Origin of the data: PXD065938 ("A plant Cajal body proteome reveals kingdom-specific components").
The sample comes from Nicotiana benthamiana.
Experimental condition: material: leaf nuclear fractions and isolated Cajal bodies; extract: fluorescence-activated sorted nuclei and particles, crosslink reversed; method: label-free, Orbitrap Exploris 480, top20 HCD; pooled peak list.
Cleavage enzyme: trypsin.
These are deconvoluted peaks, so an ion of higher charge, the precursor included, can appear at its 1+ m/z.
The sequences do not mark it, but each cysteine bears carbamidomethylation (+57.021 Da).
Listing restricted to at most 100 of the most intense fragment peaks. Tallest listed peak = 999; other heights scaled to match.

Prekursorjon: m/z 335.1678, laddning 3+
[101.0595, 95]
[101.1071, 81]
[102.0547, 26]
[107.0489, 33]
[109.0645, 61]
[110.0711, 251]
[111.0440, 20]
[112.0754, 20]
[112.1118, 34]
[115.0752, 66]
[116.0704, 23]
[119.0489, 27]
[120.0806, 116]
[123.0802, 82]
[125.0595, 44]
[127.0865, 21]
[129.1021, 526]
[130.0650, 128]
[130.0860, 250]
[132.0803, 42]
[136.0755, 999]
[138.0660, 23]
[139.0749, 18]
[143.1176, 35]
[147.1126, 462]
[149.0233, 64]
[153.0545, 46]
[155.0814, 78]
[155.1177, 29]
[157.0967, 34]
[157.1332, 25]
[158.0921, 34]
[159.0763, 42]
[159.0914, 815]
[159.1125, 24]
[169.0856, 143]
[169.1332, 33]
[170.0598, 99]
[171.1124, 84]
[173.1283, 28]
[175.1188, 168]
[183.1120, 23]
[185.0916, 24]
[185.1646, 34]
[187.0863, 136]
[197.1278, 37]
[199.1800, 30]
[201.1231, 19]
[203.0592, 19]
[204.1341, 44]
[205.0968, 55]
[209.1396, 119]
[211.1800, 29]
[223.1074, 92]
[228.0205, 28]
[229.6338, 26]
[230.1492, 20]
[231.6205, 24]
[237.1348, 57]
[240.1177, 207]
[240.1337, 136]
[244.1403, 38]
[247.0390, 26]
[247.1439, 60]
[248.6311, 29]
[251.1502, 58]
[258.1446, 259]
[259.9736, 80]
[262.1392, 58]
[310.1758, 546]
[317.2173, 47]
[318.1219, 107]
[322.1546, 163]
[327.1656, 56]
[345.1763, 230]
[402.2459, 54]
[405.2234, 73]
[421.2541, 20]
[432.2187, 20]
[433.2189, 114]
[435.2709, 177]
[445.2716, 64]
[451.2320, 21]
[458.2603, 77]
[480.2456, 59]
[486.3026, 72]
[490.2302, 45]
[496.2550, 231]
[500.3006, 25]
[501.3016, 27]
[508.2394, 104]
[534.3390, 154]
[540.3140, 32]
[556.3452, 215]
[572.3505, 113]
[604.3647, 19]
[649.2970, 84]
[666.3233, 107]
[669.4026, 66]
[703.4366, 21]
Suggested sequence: KESYWYK
Estimated probability: 0.95
PTMs: none | Formula: C49H66N10O13 | Theoretical neutral mass: 1002.4811 Da | Precursor mass error: +0.5 ppm | Share of listed intensity explained: 50% | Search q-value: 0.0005 | Stretches of unproven order: K1-E2
Peak identities:
a1: 101.1071
E immonium: 102.0547
y1-H2O: 129.1021
y1-NH3: 130.0860
Y immonium: 136.0755
y1: 147.1126
W immonium: 159.0914
a2: 230.1492
y3-NH3^2+: 240.1177
b2-H2O: 240.1337
y3^2+: 248.6311
b2: 258.1446
y2: 310.1758
b3-H2O: 327.1656
b3: 345.1763
a4: 480.2456
b4-H2O: 490.2302
y3: 496.2550
b4: 508.2394